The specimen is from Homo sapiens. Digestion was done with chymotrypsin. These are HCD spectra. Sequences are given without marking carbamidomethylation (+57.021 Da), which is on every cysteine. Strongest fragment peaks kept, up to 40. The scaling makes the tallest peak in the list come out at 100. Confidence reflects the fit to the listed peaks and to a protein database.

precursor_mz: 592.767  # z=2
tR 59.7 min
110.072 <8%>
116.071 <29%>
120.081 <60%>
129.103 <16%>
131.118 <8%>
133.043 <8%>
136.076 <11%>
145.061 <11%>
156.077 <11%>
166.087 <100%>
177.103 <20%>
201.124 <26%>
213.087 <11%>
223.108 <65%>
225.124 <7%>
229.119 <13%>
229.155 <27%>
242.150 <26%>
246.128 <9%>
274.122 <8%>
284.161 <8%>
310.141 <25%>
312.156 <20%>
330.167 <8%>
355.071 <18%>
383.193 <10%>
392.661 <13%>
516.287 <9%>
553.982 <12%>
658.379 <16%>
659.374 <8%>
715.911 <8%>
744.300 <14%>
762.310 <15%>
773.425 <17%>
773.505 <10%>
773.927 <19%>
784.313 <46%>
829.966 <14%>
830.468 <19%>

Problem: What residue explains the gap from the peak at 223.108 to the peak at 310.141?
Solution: A difference of 87.033 is observed; it matches serine (S), residue mass 87.032.

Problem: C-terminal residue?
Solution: Phenylalanine, written F.

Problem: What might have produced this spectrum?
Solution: LQSEGSCISGF
How sure: 99%

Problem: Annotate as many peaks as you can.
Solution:
ion	m/z
imm F	120.081
imm C(cam)	133.043
internal GS	145.061
y1	166.087
internal IS	201.124
y2	223.108
b2-NH3	225.124
b2	242.150
internal CI-CO	246.128
internal CI	274.122
y3	310.141
b3-NH3	312.156
b7-H2O	744.300
b7	762.310

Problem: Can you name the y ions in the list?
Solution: y1, y2 and y3.

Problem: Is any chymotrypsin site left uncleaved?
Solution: Yes, 1; the enzyme did not cut after L1.